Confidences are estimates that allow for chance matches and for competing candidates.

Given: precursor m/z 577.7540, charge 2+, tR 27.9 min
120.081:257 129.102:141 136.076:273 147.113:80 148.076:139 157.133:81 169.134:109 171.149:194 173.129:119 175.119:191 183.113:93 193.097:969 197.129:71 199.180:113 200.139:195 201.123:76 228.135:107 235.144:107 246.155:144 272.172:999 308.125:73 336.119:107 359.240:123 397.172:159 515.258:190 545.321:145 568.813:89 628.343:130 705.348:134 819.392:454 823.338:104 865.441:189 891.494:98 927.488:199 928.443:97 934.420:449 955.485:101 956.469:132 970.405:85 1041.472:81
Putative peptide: [+57.0215]-YDNC[+57.0215]WLAR
Confidence in the match: 85%
Close rivals: n/a
Calculated monoisotopic mass: 1153.4975 Da
Error: -3.5 ppm
Bond coverage: 7 of 7
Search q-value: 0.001
Order not shown by the fragments: none
Interpreted peaks:
175.119,y1 +R
246.155,y2 +A
359.240,y3 +L
545.321,y4 +W
705.348,y5 +C[+57.0215]
819.392,y6 +N
934.420,y7 +D
336.119,b2 +[+57.0215]-YD
193.097,a1
308.125,a2
136.076,imm(Y)

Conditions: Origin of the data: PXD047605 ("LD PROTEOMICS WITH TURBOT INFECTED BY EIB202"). Sample origin: Scophthalmus maximus. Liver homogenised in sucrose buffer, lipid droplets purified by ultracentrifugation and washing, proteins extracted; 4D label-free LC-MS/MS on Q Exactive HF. Sample details: material: liver lipid droplets; time: 48 hours post-injection; treatment: PBS injection (control). Protein digestion was performed with trypsin. MS2 spectra: HCD, acquired on Q Exactive HF.